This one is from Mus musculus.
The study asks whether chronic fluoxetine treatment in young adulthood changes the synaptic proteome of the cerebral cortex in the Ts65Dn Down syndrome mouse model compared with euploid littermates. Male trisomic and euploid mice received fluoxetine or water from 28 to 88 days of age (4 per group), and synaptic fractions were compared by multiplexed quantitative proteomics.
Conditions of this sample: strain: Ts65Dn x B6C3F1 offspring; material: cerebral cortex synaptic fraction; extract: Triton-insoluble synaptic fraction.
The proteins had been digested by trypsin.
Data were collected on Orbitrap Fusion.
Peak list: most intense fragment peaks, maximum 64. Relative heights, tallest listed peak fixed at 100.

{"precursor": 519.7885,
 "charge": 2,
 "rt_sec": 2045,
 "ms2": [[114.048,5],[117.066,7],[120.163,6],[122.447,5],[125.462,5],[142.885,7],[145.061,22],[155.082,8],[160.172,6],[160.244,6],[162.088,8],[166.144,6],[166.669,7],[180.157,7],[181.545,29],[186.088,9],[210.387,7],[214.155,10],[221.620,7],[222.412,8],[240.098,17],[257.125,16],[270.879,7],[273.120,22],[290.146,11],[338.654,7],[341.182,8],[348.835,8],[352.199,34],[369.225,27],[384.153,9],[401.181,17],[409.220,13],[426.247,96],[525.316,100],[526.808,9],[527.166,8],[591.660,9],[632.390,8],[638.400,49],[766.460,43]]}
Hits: {"SGQQIVGPPR": "near certain, 99%"}
Modifications: none
Molecular formula: C44H75N15O14
Calculated mass: 1037.5618 Da
Explained intensity: 68%
Protein: NSFL1 cofactor p47 (Nsfl1c, Q9CZ44)
Residues: 102-111
Organism: Mus musculus
Precursor neutral mass: 1037.562 Da
Order not fixed by the main ion series: S1-G2, P8-R10
Marked peaks: 117.066 a2, 145.061 b2, 155.082 int GP, 186.088 int GQ, 257.125 int QQ, 273.120 b3, 352.199 y3-NH3, 369.225 y3, 384.153 b4-NH3, 401.181 b4, 409.220 y4-NH3, 426.247 y4, 525.316 y5, 638.400 y6, 766.460 y7